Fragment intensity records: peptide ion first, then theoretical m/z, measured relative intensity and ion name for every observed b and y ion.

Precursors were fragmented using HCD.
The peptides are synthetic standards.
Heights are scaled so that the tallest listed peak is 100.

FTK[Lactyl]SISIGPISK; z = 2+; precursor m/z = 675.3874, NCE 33
(147.113,100) y1, (1003.546,44) b9, (701.419,43) y7, (501.303,40) y5, (234.145,40) y2, (901.535,37) y9, (249.123,32) b2, (451.271,23) y9(2+), (444.282,17) y4, (814.503,16) y8
(849.472,14) b7

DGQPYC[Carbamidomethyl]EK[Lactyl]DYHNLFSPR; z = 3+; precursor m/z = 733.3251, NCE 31
(733.399,100) y6, (173.056,6) b2, (870.458,4) y7, (359.204,4) y3, (301.114,4) b3, (506.272,3) y4, (674.836,3) y10(2+), (272.172,3) y2, (175.119,3) y1, (1148.548,2) y9
(739.357,2) y11(2+), (517.264,2) y8(2+), (1033.521,1) y8, (435.733,1) y7(2+), (1348.664,1) y10, (1477.707,1) y11, (561.230,1) b5, (310.182,1) y5(2+), (1013.460,1) y15(2+), (180.106,1) y3(2+)
(721.261,1) b6, (525.714,1) b8(2+)

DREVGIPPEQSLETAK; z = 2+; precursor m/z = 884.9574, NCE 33
(670.352,100) b6, (1099.563,59) y10, (319.198,18) y3, (1450.717,15) b13, (827.444,13) y15(2+), (993.500,12) b9, (218.150,11) y2, (557.268,11) b5, (147.113,11) y1, (448.240,8) y4
(1121.559,8) b10, (1208.591,8) b11, (1002.510,7) y9, (1321.675,7) b12, (767.405,7) b7, (648.356,5) y6, (1622.802,5) b15, (1551.765,5) b14, (561.324,5) y5, (500.246,4) b4
(776.415,4) y7, (604.799,4) b11(2+), (272.135,3) b2, (1269.668,2) y12, (401.178,2) b3, (550.285,2) y10(2+), (905.457,2) y8, (1497.780,1) y14, (1212.647,1) y11, (561.283,1) b10(2+)
(1368.737,1) y13, (725.862,1) b13(2+), (661.341,1) b12(2+), (811.905,1) b15(2+)

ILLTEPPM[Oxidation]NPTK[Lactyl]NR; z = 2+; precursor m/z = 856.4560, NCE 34
(1142.562,100) y9, (571.785,99) y9(2+), (227.175,54) b2, (687.378,29) y5, (175.119,22) y1, (523.258,18) y8(2+), (1045.510,13) y8, (801.421,12) y6, (1271.605,11) y10, (1372.653,9) y11
(340.259,9) b3, (1485.737,5) y12, (289.162,4) y2, (948.457,3) y7, (570.350,3) b5

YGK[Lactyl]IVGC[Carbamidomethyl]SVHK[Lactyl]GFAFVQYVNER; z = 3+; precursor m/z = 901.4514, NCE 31
(421.208,100) b3, (1329.659,24) y11, (175.119,18) y1, (808.395,15) y6, (680.336,14) y5, (1054.532,12) y8, (1125.569,11) y9, (833.920,11) y13(2+), (907.463,11) y7, (534.292,10) b4
(1529.775,9) y12, (517.273,9) y4, (418.204,7) y3, (221.092,6) b2, (1272.637,5) y10, (1666.834,5) y13, (454.235,3) y7(2+), (1270.142,3) y21(2+), (1035.497,2) y17(2+), (1085.031,2) y18(2+)
(926.971,2) y15(2+), (947.980,2) b16(2+), (715.858,1) b12(2+), (1173.572,1) b10, (850.413,1) b7, (898.445,1) b15(2+), (690.382,1) b6, (1200.096,1) b20(2+), (317.184,1) b5(2+), (1241.631,1) y20(2+)
(633.361,1) b5, (765.391,1) y12(2+), (304.162,1) y2, (1141.573,1) y19(2+), (1373.688,1) b11, (1430.710,1) b12, (404.701,1) y6(2+), (563.288,1) y9(2+)

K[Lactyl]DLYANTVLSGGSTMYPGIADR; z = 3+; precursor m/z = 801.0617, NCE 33
(628.341,100) y6, (175.119,38) y1, (791.405,38) y7, (361.183,20) y3, (531.289,15) y5, (316.150,14) b2, (314.674,10) y6(2+), (290.146,8) y2, (474.267,5) y4, (1291.653,4) b12
(977.494,3) b8, (646.330,3) b12(2+), (589.309,3) b10(2+), (181.095,2) y3(2+), (266.148,1) y5(2+)

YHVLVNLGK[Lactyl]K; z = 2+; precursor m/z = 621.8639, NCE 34
(301.130,100) b2, (942.598,61) y8, (843.530,49) y7, (400.198,39) b3, (540.332,20) y9(2+), (730.446,19) y6, (631.377,18) y5, (404.250,17) y3, (347.229,11) y2, (517.334,10) y4
(147.113,8) y1, (612.350,5) b5, (513.282,5) b4, (839.477,3) b7, (1079.657,2) y9, (896.499,1) b8, (726.393,1) b6

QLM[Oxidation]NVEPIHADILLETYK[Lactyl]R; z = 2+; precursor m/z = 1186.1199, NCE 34
(1640.901,100) y13, (1430.764,62) y11, (1293.705,54) y10, (1107.641,47) y8, (175.119,42) y1, (639.346,38) y4, (1222.668,36) y9, (994.557,36) y7, (1769.943,24) y14, (768.389,20) y5
(242.150,20) b2, (881.473,20) y6, (715.886,15) y11(2+), (820.954,15) y13(2+), (389.185,9) b3, (538.298,9) y3, (1543.848,9) y12, (647.356,7) y10(2+), (503.228,6) b4, (602.297,6) b5
(1869.012,5) y15, (375.235,5) y2, (935.009,4) y15(2+)

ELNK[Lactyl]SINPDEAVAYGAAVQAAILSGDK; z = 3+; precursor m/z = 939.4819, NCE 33
(1200.658,100) y13, (902.494,91) y9, (871.452,84) b7, (519.277,77) y5, (774.436,76) y8, (1001.563,73) y10, (703.398,68) y7, (1072.600,67) y11, (406.193,65) y4, (1363.722,60) y14
(1434.759,47) y15, (642.309,40) b11(2+), (632.361,38) y6, (557.293,34) b4, (1143.637,32) y12, (1283.611,28) b11, (606.791,28) b10(2+), (757.409,27) b6, (691.844,26) b12(2+), (243.134,24) b2
(319.161,23) y3, (644.325,17) b5, (1382.680,12) b12, (147.113,11) y1, (1212.574,10) b10, (357.177,9) b3, (1083.532,9) b9, (837.404,8) b15(2+), (542.269,7) b9(2+), (1230.635,7) y24(2+)
(727.362,6) b13(2+)